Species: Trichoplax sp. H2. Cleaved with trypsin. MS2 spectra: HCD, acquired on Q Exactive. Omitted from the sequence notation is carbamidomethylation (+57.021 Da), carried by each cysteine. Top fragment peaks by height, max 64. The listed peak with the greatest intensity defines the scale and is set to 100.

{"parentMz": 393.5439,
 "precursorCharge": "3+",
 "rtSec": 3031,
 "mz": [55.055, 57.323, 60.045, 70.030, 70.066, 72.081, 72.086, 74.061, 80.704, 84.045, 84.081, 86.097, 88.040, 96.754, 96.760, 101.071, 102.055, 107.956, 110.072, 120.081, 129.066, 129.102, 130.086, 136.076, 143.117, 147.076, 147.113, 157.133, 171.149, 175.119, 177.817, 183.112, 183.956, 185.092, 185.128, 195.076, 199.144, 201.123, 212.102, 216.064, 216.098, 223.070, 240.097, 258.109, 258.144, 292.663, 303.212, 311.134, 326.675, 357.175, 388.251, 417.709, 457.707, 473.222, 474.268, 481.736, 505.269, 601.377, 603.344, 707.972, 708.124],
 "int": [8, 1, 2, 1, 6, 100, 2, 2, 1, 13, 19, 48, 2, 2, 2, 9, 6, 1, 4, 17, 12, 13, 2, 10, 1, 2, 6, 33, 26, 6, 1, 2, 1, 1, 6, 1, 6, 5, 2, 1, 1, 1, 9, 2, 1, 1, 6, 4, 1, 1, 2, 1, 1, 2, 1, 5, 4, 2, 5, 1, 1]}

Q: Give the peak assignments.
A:
  147.113 y1
  74.061 y1++
  303.212 y2
  505.269 y4
  326.675 y5++
  199.144 b2
  129.102 y1-H2O
  130.086 y1-NH3
  417.709 y7-NH3++
  481.736 y8-H2O++
  171.149 a2
  240.097 internal EQ-H2O
  258.109 internal EQ
  357.175 internal VEQ
  60.045 Imm-S
  72.081 Imm-V
  84.045 Imm-E-H2O
  84.081 Imm-K-NH3
  88.040 Imm-D
  101.071 Imm-Q
  102.055 Imm-E
  120.081 Imm-F

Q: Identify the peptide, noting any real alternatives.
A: {"VVEQAFSDRK": 0.90}

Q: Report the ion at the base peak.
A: Identity of m/z 72.081: Imm-V - the immonium ion of valine.

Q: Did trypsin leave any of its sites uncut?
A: The number of missed sites is 1: after R9.

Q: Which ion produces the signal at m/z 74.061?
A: Assignment for m/z 74.061: y1++, i.e. the last residue (K), charge 2+.

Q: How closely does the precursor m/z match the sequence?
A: The calculated m/z comes out at 393.5437, for an error of +0.6 ppm.